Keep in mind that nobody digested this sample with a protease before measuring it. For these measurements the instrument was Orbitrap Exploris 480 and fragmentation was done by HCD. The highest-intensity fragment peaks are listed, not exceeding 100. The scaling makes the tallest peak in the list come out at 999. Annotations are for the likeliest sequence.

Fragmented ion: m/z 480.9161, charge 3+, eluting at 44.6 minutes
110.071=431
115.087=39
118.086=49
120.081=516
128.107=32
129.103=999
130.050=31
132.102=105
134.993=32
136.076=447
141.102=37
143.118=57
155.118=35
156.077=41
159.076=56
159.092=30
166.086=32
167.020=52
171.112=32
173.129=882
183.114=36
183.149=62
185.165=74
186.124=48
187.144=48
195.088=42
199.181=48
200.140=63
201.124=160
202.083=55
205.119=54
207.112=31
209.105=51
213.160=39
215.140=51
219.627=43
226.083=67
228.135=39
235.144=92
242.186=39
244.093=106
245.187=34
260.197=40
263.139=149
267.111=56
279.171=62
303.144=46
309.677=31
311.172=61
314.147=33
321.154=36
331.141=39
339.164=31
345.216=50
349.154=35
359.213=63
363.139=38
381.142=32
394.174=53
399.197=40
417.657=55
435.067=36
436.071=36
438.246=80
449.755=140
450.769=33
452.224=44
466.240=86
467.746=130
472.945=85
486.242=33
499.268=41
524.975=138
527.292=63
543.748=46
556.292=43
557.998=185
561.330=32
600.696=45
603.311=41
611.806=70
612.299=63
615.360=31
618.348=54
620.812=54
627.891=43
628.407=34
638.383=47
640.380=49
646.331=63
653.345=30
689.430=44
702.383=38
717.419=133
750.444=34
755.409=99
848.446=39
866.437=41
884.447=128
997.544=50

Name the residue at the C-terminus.
Valine, symbol V.

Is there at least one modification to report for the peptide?
No, nothing to report.

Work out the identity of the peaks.
- y1, 118.086
- y2, 205.119
- y4, 399.197
- y5, 527.292
- y6, 640.380
- y7, 755.409
- y8, 884.447
- y9, 997.544
- y9^2+, 499.268
- y10^2+, 556.292
- y11^2+, 620.812
- b2, 201.124
- y8-18, 866.437
- y11-18^2+, 611.806
- y11-17^2+, 612.299
- b2-18, 183.114
- a2, 173.129
- H immonium, 110.071

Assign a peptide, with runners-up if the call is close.
SIENLEDLKGHSV
Estimated confidence: near certain, 99%

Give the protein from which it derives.
DNA replication licensing factor MCM2 (MCM2, P49736, Homo sapiens), residues 170 to 182.